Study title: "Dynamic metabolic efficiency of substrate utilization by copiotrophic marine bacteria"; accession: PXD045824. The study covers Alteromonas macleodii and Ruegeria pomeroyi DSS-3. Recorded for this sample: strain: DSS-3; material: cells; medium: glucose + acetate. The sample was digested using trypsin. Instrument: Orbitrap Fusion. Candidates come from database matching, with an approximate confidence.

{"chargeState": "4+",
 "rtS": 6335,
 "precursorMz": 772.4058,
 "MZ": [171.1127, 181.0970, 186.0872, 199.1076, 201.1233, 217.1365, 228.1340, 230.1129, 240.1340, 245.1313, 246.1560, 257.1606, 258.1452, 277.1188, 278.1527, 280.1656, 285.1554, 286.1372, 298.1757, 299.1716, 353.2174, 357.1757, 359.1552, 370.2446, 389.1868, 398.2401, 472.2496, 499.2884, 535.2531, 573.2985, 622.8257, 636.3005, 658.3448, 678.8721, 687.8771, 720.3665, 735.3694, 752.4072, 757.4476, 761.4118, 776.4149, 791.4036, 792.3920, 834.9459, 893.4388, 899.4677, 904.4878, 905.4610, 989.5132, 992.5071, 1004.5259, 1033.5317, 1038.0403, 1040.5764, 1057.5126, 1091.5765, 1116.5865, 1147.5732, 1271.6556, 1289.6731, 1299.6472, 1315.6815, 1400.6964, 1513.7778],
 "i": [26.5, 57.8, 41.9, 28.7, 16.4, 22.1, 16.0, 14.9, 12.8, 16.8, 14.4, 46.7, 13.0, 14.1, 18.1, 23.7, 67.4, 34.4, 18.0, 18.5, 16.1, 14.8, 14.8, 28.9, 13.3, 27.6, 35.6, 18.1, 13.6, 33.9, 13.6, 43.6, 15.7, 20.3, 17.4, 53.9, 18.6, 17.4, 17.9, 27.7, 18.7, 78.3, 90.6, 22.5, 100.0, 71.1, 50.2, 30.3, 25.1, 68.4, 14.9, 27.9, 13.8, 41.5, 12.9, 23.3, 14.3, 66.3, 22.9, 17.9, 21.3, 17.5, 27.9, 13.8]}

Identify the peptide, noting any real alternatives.
GGAVLTGGKPHALGGTFFEPTVVTGVTQEMK
Match probability: 99%

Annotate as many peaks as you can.
171.1127 = int AV; 181.0970 = int PT-H2O; 186.0872 = b3; 199.1076 = int PT; 201.1233 = int TV; 228.1340 = int GAV; 230.1129 = int TQ; 240.1340 = int VTG-H2O; 257.1606 = a4; 258.1452 = int VTG; 277.1188 = int FE; 278.1527 = y2; 280.1656 = int PTV-H2O; 285.1554 = b4; 298.1757 = int PTV; 299.1716 = int ALGG; 359.1552 = int TQE; 370.2446 = a5; 389.1868 = y3-H2O; 398.2401 = b5; 499.2884 = b6; 535.2531 = y4; 636.3005 = y5; 678.8721 = b16-H2O++; 687.8771 = b16++; 735.3694 = y6; 752.4072 = b17-H2O++; 761.4118 = b17++; 792.3920 = y7; 834.9459 = b18++; 893.4388 = y8; 899.4677 = b19++; 989.5132 = b21-H2O++; 992.5071 = y9; 1091.5765 = y10; 1271.6556 = y12-H2O; 1289.6731 = y12; 1400.6964 = y13-H2O

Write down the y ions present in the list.
y2, y4, y5, y6, y7, y8, y9, y10 and y12.

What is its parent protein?
Succinate-semialdehyde dehydrogenase (gabD-2, Q5LN84, Ruegeria pomeroyi), residues 372 to 402.